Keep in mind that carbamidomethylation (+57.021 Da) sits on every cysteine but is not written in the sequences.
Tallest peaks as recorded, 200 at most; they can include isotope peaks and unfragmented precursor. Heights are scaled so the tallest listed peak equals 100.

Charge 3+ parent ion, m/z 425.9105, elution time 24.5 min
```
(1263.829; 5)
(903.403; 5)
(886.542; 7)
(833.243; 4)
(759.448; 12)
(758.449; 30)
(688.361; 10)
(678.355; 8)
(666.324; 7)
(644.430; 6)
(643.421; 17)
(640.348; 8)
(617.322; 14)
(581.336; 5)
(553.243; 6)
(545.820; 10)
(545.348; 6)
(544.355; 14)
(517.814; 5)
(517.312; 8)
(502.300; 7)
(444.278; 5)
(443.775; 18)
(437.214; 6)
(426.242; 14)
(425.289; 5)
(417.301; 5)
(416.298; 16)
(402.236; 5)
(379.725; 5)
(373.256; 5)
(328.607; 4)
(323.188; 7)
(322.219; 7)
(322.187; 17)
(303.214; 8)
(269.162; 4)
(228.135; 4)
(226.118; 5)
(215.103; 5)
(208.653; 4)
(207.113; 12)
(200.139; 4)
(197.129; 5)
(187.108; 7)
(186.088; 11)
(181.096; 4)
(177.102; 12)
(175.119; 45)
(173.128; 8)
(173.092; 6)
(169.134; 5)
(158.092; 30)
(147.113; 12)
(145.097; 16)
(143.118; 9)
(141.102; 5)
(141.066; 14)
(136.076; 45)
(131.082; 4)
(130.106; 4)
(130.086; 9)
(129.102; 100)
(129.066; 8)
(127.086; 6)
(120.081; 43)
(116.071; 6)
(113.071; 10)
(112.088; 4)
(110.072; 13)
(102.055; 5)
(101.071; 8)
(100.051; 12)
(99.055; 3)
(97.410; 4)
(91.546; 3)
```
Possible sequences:
#1 NAGFKDVQLKR, 99%
PTMs: none | Theoretical neutral mass: 1274.7095 Da | Precursor mass error: +0.1 ppm | Explained intensity: 39% | Bond coverage: 10 of 10 | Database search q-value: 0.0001 | Order not shown by the fragments: none
Peak annotations: 101.071 is imm Q, 112.088 is imm R-NH3, 120.081 is imm F, 158.092 is a(2), 175.119 is y(1), 186.088 is b(2), 200.139 is y(3)-NH3^2, 208.653 is y(3)^2, 303.214 is y(2), 322.219 is y(5)^2, 379.725 is y(6)^2, 416.298 is y(3), 417.301 is y(3)+i, 443.775 is y(7)^2, 444.278 is y(7)^2+i, 517.312 is y(8)^2, 517.814 is y(8)^2+i, 544.355 is y(4), 545.820 is y(9)^2, 581.336 is y(10)^2, 643.421 is y(5), 644.430 is y(5)+i, 758.449 is y(6), 759.448 is y(6)+i, 886.542 is y(7)

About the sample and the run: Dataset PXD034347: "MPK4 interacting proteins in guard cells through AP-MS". Sample: Arabidopsis thaliana. Sample conditions: treatment: bait: anti-FLAG immunoprecipitation; extract: anti-FLAG immunoprecipitate. Cleavage enzyme: trypsin. Fragmentation was carried out by HCD, with Q Exactive as the instrument.